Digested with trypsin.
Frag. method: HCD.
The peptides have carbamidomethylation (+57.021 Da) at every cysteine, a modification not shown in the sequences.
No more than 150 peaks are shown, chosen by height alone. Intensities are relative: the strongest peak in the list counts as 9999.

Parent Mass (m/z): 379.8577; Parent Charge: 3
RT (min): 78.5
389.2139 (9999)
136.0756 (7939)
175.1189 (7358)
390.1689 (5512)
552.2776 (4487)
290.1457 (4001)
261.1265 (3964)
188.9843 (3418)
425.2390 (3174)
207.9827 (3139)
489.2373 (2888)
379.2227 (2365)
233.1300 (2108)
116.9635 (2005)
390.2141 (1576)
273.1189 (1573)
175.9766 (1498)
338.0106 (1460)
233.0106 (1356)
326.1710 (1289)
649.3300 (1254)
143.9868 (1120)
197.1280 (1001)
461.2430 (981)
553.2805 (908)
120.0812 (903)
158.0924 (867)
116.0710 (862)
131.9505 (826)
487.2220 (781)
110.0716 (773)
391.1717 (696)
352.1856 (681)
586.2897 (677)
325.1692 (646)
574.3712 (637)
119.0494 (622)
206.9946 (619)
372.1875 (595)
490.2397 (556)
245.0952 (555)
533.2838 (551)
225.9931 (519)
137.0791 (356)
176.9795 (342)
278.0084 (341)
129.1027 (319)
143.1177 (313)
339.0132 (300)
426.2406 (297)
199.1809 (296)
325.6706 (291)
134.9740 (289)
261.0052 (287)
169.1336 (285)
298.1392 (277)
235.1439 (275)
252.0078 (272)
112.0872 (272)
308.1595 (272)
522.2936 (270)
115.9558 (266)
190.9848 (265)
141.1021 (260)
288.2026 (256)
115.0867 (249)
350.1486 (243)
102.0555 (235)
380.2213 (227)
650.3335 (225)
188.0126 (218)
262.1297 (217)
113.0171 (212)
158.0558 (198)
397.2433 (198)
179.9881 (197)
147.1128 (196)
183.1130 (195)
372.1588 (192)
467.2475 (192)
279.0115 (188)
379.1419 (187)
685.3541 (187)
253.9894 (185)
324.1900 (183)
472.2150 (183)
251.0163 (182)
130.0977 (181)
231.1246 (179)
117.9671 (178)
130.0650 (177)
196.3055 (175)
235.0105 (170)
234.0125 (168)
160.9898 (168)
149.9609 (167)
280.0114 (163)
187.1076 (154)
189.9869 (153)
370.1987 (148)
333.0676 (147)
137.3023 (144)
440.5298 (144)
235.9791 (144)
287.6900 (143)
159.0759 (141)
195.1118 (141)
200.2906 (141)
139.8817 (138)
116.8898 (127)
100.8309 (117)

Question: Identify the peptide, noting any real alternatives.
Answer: M[Oxidation]LEVPYVDR
Reliability: high

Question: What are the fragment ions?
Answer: 389.2139 y3, 136.0756 imm Y, 175.1189 y1, 390.1689 b3, 552.2776 y4, 290.1457 y2, 261.1265 b2, 425.2390 b4-CH4SO, 489.2373 b4, 233.1300 a2, 390.2141 y3 iso1, 273.1189 y2-NH3, 326.1710 b3-CH4SO, 649.3300 y5, 197.1280 b2-CH4SO, 461.2430 a4, 553.2805 y4 iso1, 158.0924 y1-NH3, 391.1717 b3 iso1, 586.2897 b5, 325.1692 y5²⁺, 372.1875 y3-NH3, 490.2397 b4 iso1, 137.0791 imm Y iso1, 426.2406 b4-CH4SO iso1, 325.6706 y5²⁺ iso1, 112.0872 imm R-NH3, 522.2936 b5-CH4SO, 102.0555 imm E, 650.3335 y5 iso1, 262.1297 b2 iso1, 372.1588 b3-H2O, 685.3541 b6-CH4SO, 195.1118 y3²⁺

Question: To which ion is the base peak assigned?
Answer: The peak at m/z 389.2139 is y3: the last 3 residues (VDR), charge 1+.

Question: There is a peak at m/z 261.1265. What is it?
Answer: Assignment for m/z 261.1265: b2, i.e. the first 2 residues (ML), charge 1+.

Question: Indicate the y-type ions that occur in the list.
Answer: y1, y2, y3, y4 and y5.